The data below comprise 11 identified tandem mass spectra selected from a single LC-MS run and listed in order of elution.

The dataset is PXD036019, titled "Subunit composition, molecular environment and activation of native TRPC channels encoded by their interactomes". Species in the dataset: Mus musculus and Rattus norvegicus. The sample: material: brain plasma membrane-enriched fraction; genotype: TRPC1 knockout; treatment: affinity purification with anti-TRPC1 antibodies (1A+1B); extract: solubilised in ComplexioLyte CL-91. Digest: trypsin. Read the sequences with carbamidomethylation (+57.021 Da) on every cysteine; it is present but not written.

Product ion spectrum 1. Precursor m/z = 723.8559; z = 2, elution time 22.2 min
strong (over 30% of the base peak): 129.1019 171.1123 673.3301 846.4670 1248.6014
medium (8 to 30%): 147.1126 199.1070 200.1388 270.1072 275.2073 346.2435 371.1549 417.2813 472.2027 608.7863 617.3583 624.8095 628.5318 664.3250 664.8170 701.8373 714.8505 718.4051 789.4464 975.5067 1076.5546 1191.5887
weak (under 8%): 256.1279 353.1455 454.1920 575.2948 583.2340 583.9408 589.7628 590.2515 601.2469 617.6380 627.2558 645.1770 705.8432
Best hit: TPGDTEGATAEAAKK
Conf.: 99%
Precursor mass error: -1.8 ppm | Intensity explained: 87% | Backbone bonds with an ion: 13 of 14 | Protein's organism: Mus musculus
Explained peaks: 147.1126: y1, 275.2073: y2, 346.2435: y3, 417.2813: y4, 617.3583: y6, 718.4051: y7, 789.4464: y8, 846.4670: y9, 975.5067: y10, 1076.5546: y11, 1191.5887: y12, 1248.6014: y13, 624.8095: y13++, 673.3301: y14++, 199.1070: b2, 256.1279: b3, 371.1549: b4, 472.2027: b5, 601.2469: b6, 129.1019: y1-H2O, 664.3250: y14-H2O++, 664.8170: y14-NH3++, 353.1455: b4-H2O, 454.1920: b5-H2O, 583.2340: b6-H2O, 171.1123: a2, 714.8505: prec-H2O++, 200.1388: AK internal, 270.1072: PGD internal

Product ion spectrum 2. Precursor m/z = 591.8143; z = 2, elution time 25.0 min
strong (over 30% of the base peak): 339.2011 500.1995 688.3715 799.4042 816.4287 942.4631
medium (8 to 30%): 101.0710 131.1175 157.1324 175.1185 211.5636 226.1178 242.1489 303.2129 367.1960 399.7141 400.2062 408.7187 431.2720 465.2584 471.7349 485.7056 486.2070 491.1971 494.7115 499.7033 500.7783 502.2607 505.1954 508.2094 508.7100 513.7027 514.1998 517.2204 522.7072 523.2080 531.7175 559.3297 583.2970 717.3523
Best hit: [Gln->pyro-Glu]-QAAIQEQQKR
Conf.: 99%
Precursor mass error: -1.0 ppm | Intensity explained: 56% | Backbone bonds with an ion: 8 of 9 | Protein's organism: Mus musculus
Explained peaks: 175.1185: y1, 303.2129: y2, 431.2720: y3, 559.3297: y4, 688.3715: y5, 816.4287: y6, 408.7187: y6++, 465.2584: y7++, 500.7783: y8++, 367.1960: b4, 799.4042: y6-NH3, 399.7141: y6-H2O++, 400.2062: y6-NH3++, 226.1178: a3, 339.2011: a4, 583.2970: prec-NH3++, 242.1489: IQ internal, 101.0710: imm(Q)

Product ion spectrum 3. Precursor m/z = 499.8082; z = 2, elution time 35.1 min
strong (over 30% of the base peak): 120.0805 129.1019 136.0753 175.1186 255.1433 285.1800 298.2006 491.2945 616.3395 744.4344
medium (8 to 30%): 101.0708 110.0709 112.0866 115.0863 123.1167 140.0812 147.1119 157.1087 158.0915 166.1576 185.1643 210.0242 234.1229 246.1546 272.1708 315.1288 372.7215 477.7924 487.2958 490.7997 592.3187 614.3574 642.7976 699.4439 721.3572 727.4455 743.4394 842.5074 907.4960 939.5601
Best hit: RDKLLTPR
Conf.: 90%
Other candidates: VRATSVLPR - 5%
Precursor mass error: -1.4 ppm | Intensity explained: 31% | Backbone bonds with an ion: 3 of 7
Explained peaks, taking the likeliest candidate: 175.1186: y1, 272.1708: y2, 842.5074: y7, 727.4455: b6, 157.1087: y1-H2O, 158.0915: y1-NH3, 255.1433: y2-NH3, 699.4439: a6, 490.7997: prec-H2O++, 491.2945: prec-NH3++, 112.0866: imm(R-NH3)
Probably co-isolated: KQDAFYKEQLAR (3+), giving 246.1546: y2, 487.2958: y4, 616.3395: y5, 744.4344: y6, 907.4960: y7

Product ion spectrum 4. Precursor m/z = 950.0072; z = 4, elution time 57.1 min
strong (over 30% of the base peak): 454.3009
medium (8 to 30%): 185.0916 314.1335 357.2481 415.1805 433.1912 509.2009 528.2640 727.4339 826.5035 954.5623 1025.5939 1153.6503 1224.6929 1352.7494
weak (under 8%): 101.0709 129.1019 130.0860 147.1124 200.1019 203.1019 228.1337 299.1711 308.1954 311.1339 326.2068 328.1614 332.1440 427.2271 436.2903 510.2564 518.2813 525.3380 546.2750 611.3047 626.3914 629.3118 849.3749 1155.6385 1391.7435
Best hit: TTETLTDSPSSAAATSKPAILSSQVQAQAQVTTAPPLK
Conf.: 90%
Precursor mass error: +6.7 ppm | Intensity explained: 89% | Backbone bonds with an ion: 17 of 37 | Protein's organism: Mus musculus
Explained peaks: 147.1124: y1, 357.2481: y3, 454.3009: y4, 525.3380: y5, 626.3914: y6, 727.4339: y7, 826.5035: y8, 954.5623: y9, 1025.5939: y10, 1153.6503: y11, 1224.6929: y12, 1352.7494: y13, 203.1019: b2, 332.1440: b3, 433.1912: b4, 546.2750: b5, 849.3749: b8, 129.1019: y1-H2O, 130.0860: y1-NH3, 436.2903: y4-H2O, 185.0916: b2-H2O, 314.1335: b3-H2O, 415.1805: b4-H2O, 528.2640: b5-H2O, 629.3118: b6-H2O, 518.2813: a5, 200.1019: QA internal, 228.1337: QV internal, 299.1711: VQA internal, 308.1954: PPL internal, 328.1614: QAQ internal, 427.2271: QVQA internal, 101.0709: imm(Q)

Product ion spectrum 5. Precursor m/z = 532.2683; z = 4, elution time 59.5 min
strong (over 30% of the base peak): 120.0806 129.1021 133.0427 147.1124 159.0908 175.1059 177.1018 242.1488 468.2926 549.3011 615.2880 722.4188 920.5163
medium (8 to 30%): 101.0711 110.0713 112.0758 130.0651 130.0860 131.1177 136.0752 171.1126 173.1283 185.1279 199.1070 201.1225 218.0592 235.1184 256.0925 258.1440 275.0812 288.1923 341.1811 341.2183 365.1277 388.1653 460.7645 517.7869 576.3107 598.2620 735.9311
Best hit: LQVCNLCGFNPTPHLVEK
Conf.: 90%
Precursor mass error: -0.4 ppm | Intensity explained: 64% | Backbone bonds with an ion: 7 of 17 | Protein's organism: Mus musculus
Explained peaks: 147.1124: y1, 722.4188: y6, 920.5163: y8, 460.7645: y8++, 517.7869: y9++, 242.1488: b2, 341.2183: b3, 615.2880: b5, 129.1021: y1-H2O, 130.0860: y1-NH3, 258.1440: y2-H2O, 130.0651: y2-NH3++, 598.2620: b5-NH3, 171.1126: PT-CO internal, 199.1070: PT internal, 218.0592: CG internal, 235.1184: PH internal, 275.0812: CN internal, 365.1277: CGF internal, 388.1653: QVC internal, 576.3107: PHLVE internal, 101.0711: imm(Q), 110.0713: imm(H), 120.0806: imm(F), 133.0427: imm(C(cam))

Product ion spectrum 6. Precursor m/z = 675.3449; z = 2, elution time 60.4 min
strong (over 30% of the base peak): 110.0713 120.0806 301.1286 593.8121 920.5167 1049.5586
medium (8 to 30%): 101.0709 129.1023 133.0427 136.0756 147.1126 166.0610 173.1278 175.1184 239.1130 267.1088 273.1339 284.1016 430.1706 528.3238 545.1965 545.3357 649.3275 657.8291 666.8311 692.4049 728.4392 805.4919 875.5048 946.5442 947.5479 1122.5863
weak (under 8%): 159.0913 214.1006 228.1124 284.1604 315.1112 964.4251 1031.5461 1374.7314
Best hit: YHEDIFGVTLR
Conf.: 99%
Precursor mass error: -1.7 ppm | Intensity explained: 69% | Backbone bonds with an ion: 7 of 10
Explained peaks: 175.1184: y1, 545.3357: y5, 692.4049: y6, 805.4919: y7, 920.5167: y8, 1049.5586: y9, 593.8121: y10++, 301.1286: b2, 430.1706: b3, 545.1965: b4, 1031.5461: y9-H2O, 273.1339: a2, 666.8311: prec-NH3++, 239.1130: HE-CO internal, 267.1088: HE internal, 110.0713: imm(H), 120.0806: imm(F), 136.0756: imm(Y)

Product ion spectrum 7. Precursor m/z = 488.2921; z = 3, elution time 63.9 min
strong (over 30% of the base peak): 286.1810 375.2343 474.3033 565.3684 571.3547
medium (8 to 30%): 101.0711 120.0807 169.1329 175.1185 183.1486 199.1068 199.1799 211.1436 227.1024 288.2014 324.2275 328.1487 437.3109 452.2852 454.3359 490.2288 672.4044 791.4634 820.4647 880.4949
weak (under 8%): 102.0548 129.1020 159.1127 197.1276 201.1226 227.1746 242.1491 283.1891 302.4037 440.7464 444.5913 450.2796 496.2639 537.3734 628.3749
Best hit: LPLLQPETPVSLR
Conf.: 99%
Precursor mass error: -0.7 ppm | Intensity explained: 86% | Backbone bonds with an ion: 10 of 12 | Protein's organism: Mus musculus
Explained peaks: 175.1185: y1, 288.2014: y2, 375.2343: y3, 474.3033: y4, 571.3547: y5, 286.1810: y5++, 672.4044: y6, 211.1436: b2, 324.2275: b3, 437.3109: b4, 565.3684: b5, 791.4634: b7, 880.4949: y8-H2O, 440.7464: y8-H2O++, 183.1486: a2, 537.3734: a5, 169.1329: PV-CO internal, 197.1276: PV internal, 199.1068: TP internal, 199.1799: LL-CO internal, 201.1226: SL internal, 227.1024: PE internal, 227.1746: LL internal, 242.1491: LQ internal, 328.1487: PET internal, 452.2852: PLLQ internal, 101.0711: imm(Q), 102.0548: imm(E)

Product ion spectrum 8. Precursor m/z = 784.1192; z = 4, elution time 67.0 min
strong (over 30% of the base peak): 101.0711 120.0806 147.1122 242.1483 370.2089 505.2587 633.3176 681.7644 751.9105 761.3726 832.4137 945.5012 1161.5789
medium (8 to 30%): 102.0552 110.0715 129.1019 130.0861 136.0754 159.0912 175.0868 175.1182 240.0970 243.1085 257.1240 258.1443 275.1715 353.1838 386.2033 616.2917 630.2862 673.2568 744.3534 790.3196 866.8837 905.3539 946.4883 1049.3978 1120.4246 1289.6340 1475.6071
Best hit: TYHDLCDGSANQLQQLQSELAQQTEQK
Conf.: 99%
Precursor mass error: +1.9 ppm | Intensity explained: 79% | Backbone bonds with an ion: 16 of 26
Explained peaks: 147.1122: y1, 275.1715: y2, 505.2587: y4, 633.3176: y5, 761.3726: y6, 832.4137: y7, 945.5012: y8, 1161.5789: y10, 1289.6340: y11, 630.2862: b5, 790.3196: b6, 905.3539: b7, 1049.3978: b9, 1120.4246: b10, 681.7644: b12++, 1475.6071: b13, 129.1019: y1-H2O, 130.0861: y1-NH3, 258.1443: y2-NH3, 386.2033: y3-H2O, 616.2917: y5-NH3, 744.3534: y6-NH3, 673.2568: b12-NH3++, 242.1483: QL internal, 243.1085: NQ internal, 257.1240: QQ internal, 370.2089: QLQ internal, 101.0711: imm(Q), 102.0552: imm(E), 110.0715: imm(H), 136.0754: imm(Y)

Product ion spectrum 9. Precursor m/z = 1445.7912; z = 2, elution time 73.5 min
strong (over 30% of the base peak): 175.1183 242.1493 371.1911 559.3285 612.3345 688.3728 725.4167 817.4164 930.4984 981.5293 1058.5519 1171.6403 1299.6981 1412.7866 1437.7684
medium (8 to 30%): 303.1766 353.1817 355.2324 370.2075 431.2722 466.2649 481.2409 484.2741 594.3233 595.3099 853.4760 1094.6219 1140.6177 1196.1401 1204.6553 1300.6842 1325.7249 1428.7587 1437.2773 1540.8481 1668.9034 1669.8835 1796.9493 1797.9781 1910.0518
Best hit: LQLEQIQQLQQQLQLQLEEQKQR
Conf.: 99%
Precursor mass error: +0.2 ppm | Intensity explained: 85% | Backbone bonds with an ion: 21 of 22 | Protein's organism: Mus musculus
Explained peaks: 175.1183: y1, 303.1766: y2, 431.2722: y3, 559.3285: y4, 688.3728: y5, 817.4164: y6, 930.4984: y7, 1058.5519: y8, 1171.6403: y9, 1299.6981: y10, 1412.7866: y11, 1540.8481: y12, 1668.9034: y13, 1796.9493: y14, 1910.0518: y15, 242.1493: b2, 355.2324: b3, 484.2741: b4, 612.3345: b5, 725.4167: b6, 853.4760: b7, 981.5293: b8, 1094.6219: b9, 466.2649: b4-H2O, 594.3233: b5-H2O, 595.3099: b5-NH3, 1204.6553: b10-H2O, 1437.2773: prec-NH3++, 353.1817: QLE-H2O internal, 370.2075: QIQ internal, 371.1911: QLE internal, 1300.6842: y10 M+1, 1669.8835: y13 M+1, 1797.9781: y14 M+1

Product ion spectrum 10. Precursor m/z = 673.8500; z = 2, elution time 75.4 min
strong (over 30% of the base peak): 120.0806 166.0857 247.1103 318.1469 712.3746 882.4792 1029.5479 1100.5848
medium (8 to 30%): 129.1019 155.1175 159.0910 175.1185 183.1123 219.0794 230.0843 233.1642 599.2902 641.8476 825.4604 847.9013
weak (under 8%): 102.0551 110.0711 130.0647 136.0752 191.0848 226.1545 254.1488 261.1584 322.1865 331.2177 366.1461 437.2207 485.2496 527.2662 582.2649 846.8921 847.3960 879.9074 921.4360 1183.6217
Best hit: VM[Oxidation]AFGILNYFR
Conf.: 99%
Precursor mass error: +0.1 ppm | Intensity explained: 69% | Backbone bonds with an ion: 9 of 10
Explained peaks: 175.1185: y1, 322.1865: y2, 485.2496: y3, 599.2902: y4, 712.3746: y5, 825.4604: y6, 882.4792: y7, 1029.5479: y8, 1100.5848: y9, 247.1103: b2, 318.1469: b3, 582.2649: y4-NH3, 1183.6217: y10-CH4SO, 183.1123: b2-CH4SO, 254.1488: b3-CH4SO, 641.8476: prec-CH4SO++, 191.0848: M[Oxidation]A-CO internal, 219.0794: M[Oxidation]A internal, 366.1461: M[Oxidation]AF internal, 120.0806: imm(F), 136.0752: imm(Y)

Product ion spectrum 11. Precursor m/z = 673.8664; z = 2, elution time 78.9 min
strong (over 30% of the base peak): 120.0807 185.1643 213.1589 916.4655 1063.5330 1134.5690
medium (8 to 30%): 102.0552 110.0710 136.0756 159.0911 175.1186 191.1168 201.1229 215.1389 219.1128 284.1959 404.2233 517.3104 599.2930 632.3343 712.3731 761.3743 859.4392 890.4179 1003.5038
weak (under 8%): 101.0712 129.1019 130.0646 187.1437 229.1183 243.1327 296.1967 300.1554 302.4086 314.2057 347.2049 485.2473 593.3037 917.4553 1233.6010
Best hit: VIAFGFLNYFR
Conf.: 99%
Precursor mass error: -0.0 ppm | Intensity explained: 67% | Backbone bonds with an ion: 8 of 10
Explained peaks: 175.1186: y1, 485.2473: y3, 599.2930: y4, 712.3731: y5, 859.4392: y6, 916.4655: y7, 1063.5330: y8, 1134.5690: y9, 213.1589: b2, 284.1959: b3, 185.1643: a2, 191.1168: AF-CO internal, 219.1128: AF internal, 120.0807: imm(F), 136.0756: imm(Y), 917.4553: y7 M+1